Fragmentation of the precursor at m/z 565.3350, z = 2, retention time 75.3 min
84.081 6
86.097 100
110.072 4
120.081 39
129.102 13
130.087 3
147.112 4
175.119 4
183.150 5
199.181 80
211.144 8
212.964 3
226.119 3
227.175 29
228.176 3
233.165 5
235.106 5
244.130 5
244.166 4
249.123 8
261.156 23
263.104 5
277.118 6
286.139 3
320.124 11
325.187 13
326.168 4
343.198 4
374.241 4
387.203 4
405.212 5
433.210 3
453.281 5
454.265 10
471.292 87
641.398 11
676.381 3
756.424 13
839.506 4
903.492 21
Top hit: LLFDGIPLNK (0.99)
Modified residues: none
Molecular formula: C54H88N12O14
Calculated monoisotopic mass: 1128.6543 Da
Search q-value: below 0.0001
Protein: methylmalonyl-CoA mutase (DPMN_058799, A0A9D4C2V9)
Residues: 180-189
Organism: Dreissena polymorpha
Neutral mass: 1128.655 Da
Fragment assignments: 86.097 immonium L/I | 471.292 y4 | 199.181 a2 | 120.081 immonium F | 227.175 b2 | 261.156 y2 | 903.492 y8 | 129.102 y1-18 | 756.424 b7 | 325.187 int PLN | 641.398 y6 | 320.124 int FDG | 454.265 y4-17 | 211.144 int IP | 84.081 immonium K-17 | 183.150 int IP-28 | 235.106 int FD-28 | 453.281 y4-18 | 244.130 y2-17 | 263.104 int FD | 147.112 y1 | 374.241 b3 | 286.139 int DGI | 433.210 int LFDG | 130.087 y1-17

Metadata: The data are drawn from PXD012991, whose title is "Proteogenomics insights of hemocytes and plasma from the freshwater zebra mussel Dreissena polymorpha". The sample originates from Dreissena polymorpha. The digest was prepared with trypsin. The instrument used was Q Exactive.